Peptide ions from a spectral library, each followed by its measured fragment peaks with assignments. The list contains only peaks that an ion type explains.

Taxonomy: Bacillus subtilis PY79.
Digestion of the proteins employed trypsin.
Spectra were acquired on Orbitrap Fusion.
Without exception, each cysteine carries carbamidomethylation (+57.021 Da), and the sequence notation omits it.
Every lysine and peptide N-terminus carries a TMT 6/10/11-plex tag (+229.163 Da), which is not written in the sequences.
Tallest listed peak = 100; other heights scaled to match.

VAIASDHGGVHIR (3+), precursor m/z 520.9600
'110.071','83' [imm H]
'158.093','3' [y1-NH3]
'167.093','2' [int. HG-CO]
'175.119','25' [y1]
'185.129','2' [int. AI]
'195.088','4' [int. HG]
'223.156','4' [int. HI-CO]
'225.099','3' [int. DH-CO]
'230.171','36' [intact tag]
'251.151','3' [int. HI]
'253.094','3' [int. DH]
'271.177','3' [y2-NH3]
'288.204','5' [y2]
'294.157','3' [int. GVH]
'301.244','10' [a1]
'329.239','19' [b1]
'351.179','15' [int. HGGV]
'372.282','4' [a2]
'400.277','48' [b2]
'408.237','8' [y3-NH3]
'425.263','12' [y3]
'453.257','3' [b7-H2O++]
'485.366','6' [a3]
'513.362','42' [b3]
'524.333','4' [y4]
'556.403','2' [a4]
'559.812','2' [b10-H2O++]
'564.326','2' [y5-NH3]
'581.354','25' [y5]
'584.399','28' [b4]
'621.349','12' [y6-NH3]
'638.375','100' [y6]
'643.434','2' [a5]
'653.420','4' [b5-H2O]
'671.432','13' [b5]
'758.413','2' [y7-NH3]
'768.448','7' [b6-H2O]
'775.435','45' [y7]
'786.459','77' [b6]
'890.462','7' [y8]
'895.523','8' [a7]
'923.517','12' [b7]
'959.478','2' [y9-H2O]
'977.493','9' [y9]
'980.539','12' [b8]
'1019.550','4' [b9-H2O]
'1030.523','2' [y10-H2O]
'1037.559','21' [b9]
'1048.532','9' [y10]
'1108.634','9' [a10]
'1136.629','12' [b10]
'1232.656','3' [y12]
'1273.682','3' [b11]
'1560.891','20' [prec]
Reliability: very likely, 90%

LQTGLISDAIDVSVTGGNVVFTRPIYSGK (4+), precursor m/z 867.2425
'120.081','21' [imm F]
'136.076','13' [imm Y]
'183.149','5' [int. PI-CO]
'187.108','5' [int. VS]
'211.144','7' [int. PI]
'229.120','5' [int. ID]
'230.171','20' [intact tag]
'274.104','6' [int. SDA]
'343.255','6' [b1]
'376.277','9' [y1]
'471.314','6' [b2]
'520.331','5' [y3]
'572.361','6' [b3]
'629.385','27' [b4]
'714.473','10' [a5]
'742.469','90' [b5]
'855.553','69' [b6]
'893.533','25' [y6]
'924.576','6' [b7-H2O]
'942.585','14' [b7]
'997.555','7' [y17-NH3++]
'1006.066','10' [y17++]
'1057.614','33' [b8]
'1128.650','50' [b9]
'1133.658','8' [y8-NH3]
'1196.670','7' [y21-NH3++]
'1241.734','7' [b10]
'1280.721','5' [y9-NH3]
'1356.760','14' [b11]
'1396.818','17' [y10]
'1609.930','5' [y12]
'1666.950','19' [y13]
'1723.976','73' [y14]
'1825.023','100' [y15]
'2011.124','57' [y17]
'2110.197','15' [y18]
Reliability: near certain, 99%

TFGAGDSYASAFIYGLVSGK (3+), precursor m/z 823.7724
'120.081','24' [imm F]
'136.076','50' [imm Y]
'159.077','2' [int. AS]
'187.108','1' [int. VS]
'221.093','4' [int. YG]
'223.108','2' [int. SY-CO]
'230.171','25' [intact tag]
'233.166','5' [int. FI-CO]
'242.078','3' [int. GDS-H2O]
'249.161','2' [int. IY-CO]
'251.103','1' [int. SY]
'260.089','1' [int. GDS]
'261.161','3' [int. FI]
'277.156','3' [int. IY]
'306.146','2' [int. SAF]
'331.219','4' [b1]
'334.177','7' [int. IYG]
'376.277','18' [y1]
'377.185','2' [int. ASAF]
'415.288','1' [y2-H2O]
'433.299','61' [y2]
'478.289','5' [b2]
'502.325','1' [y3-H2O]
'520.331','82' [y3]
'535.310','8' [b3]
'578.354','2' [a4]
'601.391','2' [y4-H2O]
'606.347','19' [b4]
'619.400','42' [y4]
'663.368','5' [b5]
'732.485','13' [y5]
'778.396','42' [b6]
'789.506','40' [y6]
'837.435','2' [a7]
'847.417','65' [b7-H2O]
'865.428','100' [b7]
'952.569','29' [y7]
'1000.496','14' [a8]
'1010.477','56' [b8-H2O]
'1028.491','52' [b8]
'1065.651','4' [y8]
'1071.538','2' [a9]
'1099.526','42' [b9]
'1158.563','2' [a10]
'1168.549','57' [b10-H2O]
'1186.563','26' [b10]
'1229.609','2' [a11]
'1239.586','23' [b11-H2O]
'1257.598','35' [b11]
'1404.666','23' [b12]
Reliability: near certain, 99%

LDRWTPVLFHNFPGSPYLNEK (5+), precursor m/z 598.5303
'110.072','18' [imm H]
'120.081','15' [imm F]
'136.076','3' [imm Y]
'155.082','1' [int. PG]
'224.104','4' [int. PGS-H2O]
'228.135','1' [int. LN]
'230.171','17' [intact tag]
'233.129','5' [int. PY-CO]
'242.114','3' [int. PGS]
'252.110','2' [int. HN]
'261.124','3' [int. PY]
'343.255','2' [b1]
'376.277','20' [y1]
'399.179','2' [int. FHN]
'458.283','2' [b2]
'487.309','2' [y2-H2O]
'505.320','8' [y2]
'602.337','9' [y3-NH3]
'619.364','18' [y3]
'715.420','5' [y4-NH3]
'732.449','4' [y4]
'782.448','3' [b4-H2O]
'869.974','1' [b12-NH3++]
'990.032','2' [b15-H2O++]
'1097.632','11' [b7]
'1182.722','6' [a8]
'1210.720','31' [b8]
'1329.792','9' [a9]
'1357.786','63' [b9]
'1466.850','11' [a10]
'1494.849','32' [b10]
'1580.897','8' [a11]
'1608.891','100' [b11]
'1727.969','26' [a12]
'1755.962','37' [b12]
'1893.013','3' [b14-NH3]
'1910.031','5' [b14]
'1979.053','6' [b15-H2O]
Reliability: near certain, 99%